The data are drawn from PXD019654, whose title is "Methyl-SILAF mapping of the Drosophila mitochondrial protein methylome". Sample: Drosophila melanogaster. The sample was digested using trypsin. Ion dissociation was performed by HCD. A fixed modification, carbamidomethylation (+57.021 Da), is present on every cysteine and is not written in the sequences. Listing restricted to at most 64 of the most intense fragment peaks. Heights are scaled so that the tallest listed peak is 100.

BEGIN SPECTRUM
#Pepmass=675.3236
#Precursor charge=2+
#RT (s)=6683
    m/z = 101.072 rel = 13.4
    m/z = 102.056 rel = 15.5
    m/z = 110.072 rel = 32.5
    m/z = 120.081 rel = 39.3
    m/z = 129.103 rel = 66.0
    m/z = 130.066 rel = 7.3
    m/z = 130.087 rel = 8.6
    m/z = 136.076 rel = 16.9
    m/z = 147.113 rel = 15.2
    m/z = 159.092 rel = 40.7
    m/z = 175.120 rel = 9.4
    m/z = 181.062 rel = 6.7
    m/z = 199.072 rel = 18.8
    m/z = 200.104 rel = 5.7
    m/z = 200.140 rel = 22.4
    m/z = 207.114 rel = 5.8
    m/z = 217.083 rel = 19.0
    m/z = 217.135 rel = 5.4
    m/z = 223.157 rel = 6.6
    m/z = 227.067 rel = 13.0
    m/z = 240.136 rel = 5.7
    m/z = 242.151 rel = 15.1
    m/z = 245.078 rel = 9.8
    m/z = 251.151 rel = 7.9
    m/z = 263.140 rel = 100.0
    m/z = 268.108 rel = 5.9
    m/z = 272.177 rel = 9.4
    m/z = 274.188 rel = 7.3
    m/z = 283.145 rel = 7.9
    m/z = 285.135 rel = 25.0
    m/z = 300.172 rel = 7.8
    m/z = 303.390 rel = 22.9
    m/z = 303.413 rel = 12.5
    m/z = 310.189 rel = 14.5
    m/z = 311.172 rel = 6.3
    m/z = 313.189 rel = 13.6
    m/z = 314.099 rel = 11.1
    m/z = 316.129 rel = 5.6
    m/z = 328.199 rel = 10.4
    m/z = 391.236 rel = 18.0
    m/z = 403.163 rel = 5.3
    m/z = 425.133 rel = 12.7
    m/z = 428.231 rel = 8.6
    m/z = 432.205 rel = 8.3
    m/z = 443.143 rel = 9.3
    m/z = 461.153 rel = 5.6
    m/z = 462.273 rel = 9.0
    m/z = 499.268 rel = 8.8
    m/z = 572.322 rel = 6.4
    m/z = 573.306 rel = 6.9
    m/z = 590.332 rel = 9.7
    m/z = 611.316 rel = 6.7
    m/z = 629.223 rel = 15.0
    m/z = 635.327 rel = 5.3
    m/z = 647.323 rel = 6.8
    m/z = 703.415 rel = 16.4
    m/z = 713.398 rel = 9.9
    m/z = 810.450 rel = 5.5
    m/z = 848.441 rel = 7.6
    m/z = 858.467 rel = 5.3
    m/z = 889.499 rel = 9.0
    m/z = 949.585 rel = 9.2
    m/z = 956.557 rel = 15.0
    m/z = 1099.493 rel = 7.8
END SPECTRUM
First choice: EDSEWLQAKPF
Match confidence: very strong
Modified residues: none
Molecular formula: C62H88N14O20
Precursor mass error: +2.0 ppm
Intensity explained: 46%
Bond coverage: 7 of 10
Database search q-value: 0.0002
Specificity: one end was not made by the enzyme
Peaks accounted for: 263.14: y2+; 391.24: y3+; 462.27: y4+; 590.33: y5+; 703.42: y6+; 889.50: y7+; 245.08: b2+; 461.15: b4+; 573.31: y5-NH3+; 227.07: b2-H2O+; 314.10: b3-H2O+; 443.14: b4-H2O+; 629.22: b5-H2O+; 102.06: a1+; 217.08: a2+; 313.19: int. LQA; 328.20: int. QAK; 403.16: int. SEW; 428.23: int. WLQ; 499.27: int. WLQA; 101.07: Q immonium; 120.08: F immonium; 159.09: W immonium